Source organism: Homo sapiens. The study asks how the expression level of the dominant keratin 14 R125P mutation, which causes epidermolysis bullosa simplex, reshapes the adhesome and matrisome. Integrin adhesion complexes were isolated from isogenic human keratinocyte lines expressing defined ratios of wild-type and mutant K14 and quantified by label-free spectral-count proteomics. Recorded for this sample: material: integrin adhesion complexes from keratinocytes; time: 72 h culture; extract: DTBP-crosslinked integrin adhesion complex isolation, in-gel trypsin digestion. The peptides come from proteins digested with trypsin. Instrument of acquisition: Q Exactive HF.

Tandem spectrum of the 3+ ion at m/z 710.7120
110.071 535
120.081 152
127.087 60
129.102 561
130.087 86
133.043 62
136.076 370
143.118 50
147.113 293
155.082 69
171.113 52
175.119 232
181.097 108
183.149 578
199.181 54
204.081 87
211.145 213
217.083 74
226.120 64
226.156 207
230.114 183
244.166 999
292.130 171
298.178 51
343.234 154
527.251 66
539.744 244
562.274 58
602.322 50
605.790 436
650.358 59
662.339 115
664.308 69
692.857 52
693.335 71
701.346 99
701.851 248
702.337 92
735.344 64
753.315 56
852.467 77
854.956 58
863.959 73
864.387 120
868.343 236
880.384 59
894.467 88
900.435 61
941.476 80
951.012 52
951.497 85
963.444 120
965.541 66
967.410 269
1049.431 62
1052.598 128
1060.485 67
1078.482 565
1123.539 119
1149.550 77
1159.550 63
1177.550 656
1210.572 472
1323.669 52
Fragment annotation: 110.071 immonium H, 136.076 immonium Y, 230.114 y2, 292.130 b2, 650.358 y11-H2O^2, 852.467 y7, 854.956 y15-NH3^2, 941.476 b8, 951.012 b16^2, 965.541 y8, 1052.598 y9
What it could be:
1. YQIHTGLQHSIIRPQQPN: fair, 80%